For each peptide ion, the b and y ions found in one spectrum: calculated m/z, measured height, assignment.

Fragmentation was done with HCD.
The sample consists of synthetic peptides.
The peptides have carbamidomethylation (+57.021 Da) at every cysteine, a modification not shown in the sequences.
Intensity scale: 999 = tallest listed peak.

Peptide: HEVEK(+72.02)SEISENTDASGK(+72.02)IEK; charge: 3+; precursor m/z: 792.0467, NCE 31
147.113 249 y1
248.114 4 b4 2+
267.109 268 b2
276.155 259 y2
295.181 7 y4 2+
348.172 244 b5 2+
366.177 150 b3
367.208 6 y6 2+
389.239 269 y3
391.688 104 b6 2+
456.209 73 b7 2+
495.220 270 b4
510.764 25 y9 2+
512.751 96 b8 2+
556.267 108 b9 2+
567.786 19 y10 2+
589.356 71 y4
620.788 21 b10 2+
646.377 378 y5
675.823 5 y12 2+
677.810 2 b11 2+
695.336 534 b5
728.334 111 b12 2+
732.365 6 y13 2+
733.409 534 y6
782.368 236 b6
804.446 530 y7
821.366 1 b14 2+
840.402 3 y15 2+
893.392 292 b16 2+
911.411 999 b7
919.473 594 y8
940.460 7 y16 2+
993.450 11 b17 2+
1020.521 235 y9
1024.495 501 b8
1111.527 141 b9
1134.564 260 y10
1240.569 97 b10
1263.606 73 y11
1350.638 152 y12
1354.612 56 b11
1455.660 2 b12
1463.722 22 y13
1570.687 8 b13
1592.765 3 y14
1785.777 2 b16

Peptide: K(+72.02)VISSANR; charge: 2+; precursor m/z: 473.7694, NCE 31
175.119 58 y1
289.162 16 y2
300.192 367 b2
324.177 5 y6 2+
360.199 47 y3
373.711 2 y7 2+
413.276 89 b3
447.231 109 y4
500.308 8 b4
534.263 477 y5
647.347 999 y6
658.377 1 b6
746.416 195 y7
772.420 2 b7

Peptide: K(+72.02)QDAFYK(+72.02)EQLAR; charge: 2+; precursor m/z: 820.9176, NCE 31
175.119 554 y1
246.156 282 y2
329.182 914 b2
359.240 211 y3
444.209 672 b3
487.299 290 y4
490.264 34 y7 2+
515.246 296 b4
599.317 56 y9 2+
616.341 458 y5
662.314 60 b5
698.343 70 b10 2+
720.859 13 y11 2+
816.457 561 y6
825.378 11 b6
979.521 946 y7
1126.589 690 y8
1197.626 408 y9
1282.595 6 b9
1312.653 999 y10
1440.712 185 y11